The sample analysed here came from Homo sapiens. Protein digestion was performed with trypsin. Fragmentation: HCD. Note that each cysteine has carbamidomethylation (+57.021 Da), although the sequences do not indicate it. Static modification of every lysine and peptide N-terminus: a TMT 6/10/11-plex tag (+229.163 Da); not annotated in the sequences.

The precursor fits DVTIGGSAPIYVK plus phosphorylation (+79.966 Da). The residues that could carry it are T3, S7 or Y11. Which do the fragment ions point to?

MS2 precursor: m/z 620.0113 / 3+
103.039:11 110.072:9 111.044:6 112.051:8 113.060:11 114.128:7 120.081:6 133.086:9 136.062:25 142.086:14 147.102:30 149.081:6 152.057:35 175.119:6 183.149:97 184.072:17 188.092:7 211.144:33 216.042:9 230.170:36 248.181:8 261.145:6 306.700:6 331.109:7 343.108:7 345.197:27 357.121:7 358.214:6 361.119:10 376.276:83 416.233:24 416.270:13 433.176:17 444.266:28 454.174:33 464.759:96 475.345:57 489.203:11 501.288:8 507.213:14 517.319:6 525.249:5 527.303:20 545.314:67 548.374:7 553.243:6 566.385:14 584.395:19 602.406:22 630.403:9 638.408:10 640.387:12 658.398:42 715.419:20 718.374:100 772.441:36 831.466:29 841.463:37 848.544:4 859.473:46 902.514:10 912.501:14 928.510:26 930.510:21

Fits Y11, not S7: y5++ at 464.759, y3 at 718.374 and b7 at 859.473. There is a fit between y5++ at 464.759, b3 at 545.314 and y3 at 718.374 and Y11, and none between y5++ at 464.759, b3 at 545.314 and y3 at 718.374 and T3. DVTIGGSAPIY(+79.97)VK, with Y11 as the site.

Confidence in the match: confident
Fragment assignments: 718.374 is y3 | 183.149 is int PI-CO | 464.759 is y5++ | 376.276 is y1 | 545.314 is b3 | 475.345 is y2 | 859.473 is b7 | 658.398 is b4 | 841.463 is b7-H2O | 230.170 is intact tag | 772.441 is b6 | 211.144 is int PI | 454.174 is int PIY(+79.97) | 831.466 is y4 | 444.266 is b2 | 345.197 is b1 | 928.510 is y5 | 416.233 is y4++ | 930.510 is b8 | 527.303 is b3-H2O | 715.419 is b5 | 912.501 is b8-H2O | 416.270 is a2 | 640.387 is b4-H2O | 902.514 is a8 | 630.403 is a4 | 216.042 is Imm-Y(ph) | 343.108 is int Y(+79.97)V | 357.121 is int IY(+79.97) | 553.243 is int PIY(+79.97)V | 517.319 is a3